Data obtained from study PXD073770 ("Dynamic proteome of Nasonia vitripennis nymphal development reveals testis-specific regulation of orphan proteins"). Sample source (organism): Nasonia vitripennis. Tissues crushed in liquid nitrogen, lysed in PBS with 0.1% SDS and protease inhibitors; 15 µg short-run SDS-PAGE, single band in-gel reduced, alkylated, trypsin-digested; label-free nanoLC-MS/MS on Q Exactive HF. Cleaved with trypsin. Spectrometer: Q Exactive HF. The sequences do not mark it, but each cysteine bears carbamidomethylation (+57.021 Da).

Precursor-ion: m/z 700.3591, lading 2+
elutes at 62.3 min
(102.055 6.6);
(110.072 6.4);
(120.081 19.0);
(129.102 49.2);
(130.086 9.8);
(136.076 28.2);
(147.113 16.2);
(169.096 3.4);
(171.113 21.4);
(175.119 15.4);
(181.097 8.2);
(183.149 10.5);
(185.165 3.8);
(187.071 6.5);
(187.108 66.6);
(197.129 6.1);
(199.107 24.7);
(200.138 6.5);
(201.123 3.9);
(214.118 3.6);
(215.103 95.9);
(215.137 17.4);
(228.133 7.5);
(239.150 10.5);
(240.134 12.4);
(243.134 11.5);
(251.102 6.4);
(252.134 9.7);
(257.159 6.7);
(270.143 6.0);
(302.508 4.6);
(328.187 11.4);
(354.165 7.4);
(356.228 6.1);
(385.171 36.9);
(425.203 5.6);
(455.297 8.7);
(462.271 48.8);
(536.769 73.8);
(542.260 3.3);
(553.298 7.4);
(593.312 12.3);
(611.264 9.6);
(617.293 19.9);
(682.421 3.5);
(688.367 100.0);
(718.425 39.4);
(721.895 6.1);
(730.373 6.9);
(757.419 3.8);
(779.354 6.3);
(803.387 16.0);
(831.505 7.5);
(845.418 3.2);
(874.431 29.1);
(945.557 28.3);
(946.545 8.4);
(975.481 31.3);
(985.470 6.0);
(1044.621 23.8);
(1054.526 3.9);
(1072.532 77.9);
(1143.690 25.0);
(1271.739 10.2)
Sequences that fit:
- DVLPTADPEPAFK [99%]
Mods: none; Formula: C64H98N14O21; Theoretical neutral mass: 1398.7031 Da; Mass error: +0.4 ppm; Source protein: Malate dehydrogenase (100119291, A0A7M7G6L7); Residues: 67-79; Protein's organism: Nasonia vitripennis
Fragment ions: 147.113 y1; 462.271 y4; 688.367 y6; 803.387 y7; 874.431 y8; 975.481 y9; 1072.532 y10; 536.769 y10²⁺; 593.312 y11²⁺; 215.103 b2; 328.187 b3; 129.102 y1-H2O; 130.086 y1-NH3; 1054.526 y10-H2O; 187.108 a2; 169.096 int. PA; 171.113 int. PT-CO; 181.097 int. PT-H2O; 187.071 int. AD; 199.107 int. PT; 252.134 int. PTA-H2O; 270.143 int. PTA; 385.171 int. PTAD; 542.260 int. PEPAF; 611.264 int. PTADPE; 102.055 imm E; 120.081 imm F
Likely also present: KQVVNIPSFIVR (2+), giving 175.119 y1; 257.159 b2; 356.228 b3; 455.297 b4; 682.421 b6; 718.425 y6; 831.505 y7; 945.557 y8; 1044.621 y9; 1143.690 y10; 1271.739 y11